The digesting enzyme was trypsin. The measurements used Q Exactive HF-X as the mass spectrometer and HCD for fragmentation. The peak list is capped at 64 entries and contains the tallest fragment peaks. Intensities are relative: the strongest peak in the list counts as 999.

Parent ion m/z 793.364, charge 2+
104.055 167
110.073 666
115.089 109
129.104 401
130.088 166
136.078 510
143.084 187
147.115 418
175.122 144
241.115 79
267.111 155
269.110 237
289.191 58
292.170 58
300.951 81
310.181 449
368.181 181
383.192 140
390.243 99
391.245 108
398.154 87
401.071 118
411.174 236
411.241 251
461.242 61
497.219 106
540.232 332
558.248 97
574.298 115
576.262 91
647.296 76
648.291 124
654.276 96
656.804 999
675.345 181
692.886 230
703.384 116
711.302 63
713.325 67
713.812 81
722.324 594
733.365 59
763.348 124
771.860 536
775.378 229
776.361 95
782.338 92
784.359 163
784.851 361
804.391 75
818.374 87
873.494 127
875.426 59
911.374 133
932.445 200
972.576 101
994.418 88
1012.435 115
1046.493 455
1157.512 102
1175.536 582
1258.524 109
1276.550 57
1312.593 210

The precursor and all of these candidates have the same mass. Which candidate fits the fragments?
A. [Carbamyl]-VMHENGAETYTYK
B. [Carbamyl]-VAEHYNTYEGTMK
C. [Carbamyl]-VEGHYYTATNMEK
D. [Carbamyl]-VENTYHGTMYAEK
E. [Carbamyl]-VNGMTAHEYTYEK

A
The counts of b and y ions that match are 20 for A, 3 for B, 3 for C, 3 for D and 3 for E.

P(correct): 0.85
Matched peaks: y11²⁺ = 656.80 | imm(H) = 110.07 | y12²⁺ = 722.32 | y10 = 1175.54 | imm(Y) = 136.08 | y9 = 1046.49 | y2 = 310.18 | y1 = 147.12 | y1-H2O = 129.10 | p-NH3²⁺ = 784.85 | b4 = 540.23 | int(MH) = 269.11 | y11 = 1312.59 | y8 = 932.45 | b1 = 143.08 | y5 = 675.35 | imm(M) = 104.06 | y1-NH3 = 130.09 | p-H2O²⁺ = 784.36 | int(HE) = 267.11 | a3 = 383.19 | b8 = 911.37 | y11-NH3²⁺ = 648.29 | b9 = 1012.44 | y4 = 574.30 | a1 = 115.09 | b11-H2O = 1258.52 | b5 = 654.28 | b7 = 782.34 | b9-H2O = 994.42 | int(MHE) = 398.15 | y12-NH3²⁺ = 713.81 | int(MH-CO) = 241.12 | y6 = 804.39 | y12-H2O²⁺ = 713.33 | b6 = 711.30 | y7 = 875.43 | y2-H2O = 292.17 | b11 = 1276.55